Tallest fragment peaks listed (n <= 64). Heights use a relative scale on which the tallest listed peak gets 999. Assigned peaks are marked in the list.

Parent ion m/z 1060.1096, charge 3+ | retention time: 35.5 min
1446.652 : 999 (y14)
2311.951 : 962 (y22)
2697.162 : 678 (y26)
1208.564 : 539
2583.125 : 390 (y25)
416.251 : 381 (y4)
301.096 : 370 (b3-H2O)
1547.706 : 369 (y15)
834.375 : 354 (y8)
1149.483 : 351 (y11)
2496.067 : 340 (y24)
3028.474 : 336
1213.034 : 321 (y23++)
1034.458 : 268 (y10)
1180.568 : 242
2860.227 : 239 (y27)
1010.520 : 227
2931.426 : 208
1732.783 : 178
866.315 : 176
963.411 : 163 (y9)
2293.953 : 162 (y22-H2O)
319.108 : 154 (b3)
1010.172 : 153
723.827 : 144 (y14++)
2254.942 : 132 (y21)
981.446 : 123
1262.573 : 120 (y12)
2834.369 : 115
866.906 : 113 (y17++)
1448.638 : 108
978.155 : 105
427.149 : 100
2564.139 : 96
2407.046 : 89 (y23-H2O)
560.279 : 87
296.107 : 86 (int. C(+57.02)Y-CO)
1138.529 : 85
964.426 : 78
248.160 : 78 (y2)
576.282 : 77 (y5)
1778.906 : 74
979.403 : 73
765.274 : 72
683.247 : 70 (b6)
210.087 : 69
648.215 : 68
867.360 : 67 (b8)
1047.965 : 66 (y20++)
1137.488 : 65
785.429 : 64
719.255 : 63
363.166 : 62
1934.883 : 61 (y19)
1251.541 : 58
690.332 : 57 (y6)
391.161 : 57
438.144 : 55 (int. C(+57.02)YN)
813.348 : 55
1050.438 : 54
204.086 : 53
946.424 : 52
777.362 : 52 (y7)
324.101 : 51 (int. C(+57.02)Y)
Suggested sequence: ASC(+57.02)YNSALGC(+57.02)C(+57.02)SDGKTPSLDAEGSNC(+57.02)PATK
Probability: 99%
Modifications: carbamidomethylation on C3, carbamidomethylation on C10, carbamidomethylation on C11 and carbamidomethylation on C26; Calculated mass: 3177.3107 Da; Bond coverage: 22 of 29; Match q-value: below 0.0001; Taxon: Homo sapiens; Observed mass: 3177.307 Da; Order taken from the database: A1-C3, S12-D13, G14-K15, P17-S18, P27-A28, T29-K30

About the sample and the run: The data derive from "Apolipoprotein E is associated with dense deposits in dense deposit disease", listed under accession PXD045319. organism=Homo sapiens. Experimental condition: material: laser-microdissected glomeruli (FFPE kidney biopsy); clinical group: C3 glomerulonephritis. Proteins were subjected to digestion with trypsin.